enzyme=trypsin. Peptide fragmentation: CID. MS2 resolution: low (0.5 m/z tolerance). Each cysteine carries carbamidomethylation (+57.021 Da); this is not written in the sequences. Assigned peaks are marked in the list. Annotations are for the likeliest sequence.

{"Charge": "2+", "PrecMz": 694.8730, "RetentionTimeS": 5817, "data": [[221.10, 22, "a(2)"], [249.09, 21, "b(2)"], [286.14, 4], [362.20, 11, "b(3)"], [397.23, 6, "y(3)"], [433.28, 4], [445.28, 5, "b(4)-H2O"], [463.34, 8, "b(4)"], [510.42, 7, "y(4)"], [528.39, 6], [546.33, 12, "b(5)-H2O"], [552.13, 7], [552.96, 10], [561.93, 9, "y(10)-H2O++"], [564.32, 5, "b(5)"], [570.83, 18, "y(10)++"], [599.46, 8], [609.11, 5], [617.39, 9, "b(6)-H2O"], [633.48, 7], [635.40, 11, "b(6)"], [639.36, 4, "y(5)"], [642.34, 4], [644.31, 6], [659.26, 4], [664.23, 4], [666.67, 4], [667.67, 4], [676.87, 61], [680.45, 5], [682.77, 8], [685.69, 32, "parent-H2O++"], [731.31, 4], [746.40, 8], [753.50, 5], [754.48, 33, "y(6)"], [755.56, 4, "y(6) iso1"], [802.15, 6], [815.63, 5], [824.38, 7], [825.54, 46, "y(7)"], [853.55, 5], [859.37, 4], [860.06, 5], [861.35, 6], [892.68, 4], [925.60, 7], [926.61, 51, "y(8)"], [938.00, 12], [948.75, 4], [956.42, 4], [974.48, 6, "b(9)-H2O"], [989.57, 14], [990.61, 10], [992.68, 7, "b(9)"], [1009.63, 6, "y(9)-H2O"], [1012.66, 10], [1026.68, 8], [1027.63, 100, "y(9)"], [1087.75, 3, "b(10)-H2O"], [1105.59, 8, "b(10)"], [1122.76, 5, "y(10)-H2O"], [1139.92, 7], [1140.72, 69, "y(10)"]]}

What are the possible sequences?
TFITTADEIIEK(+8.01) - 99%

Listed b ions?
b2, b3, b4, b5, b6, b9 and b10.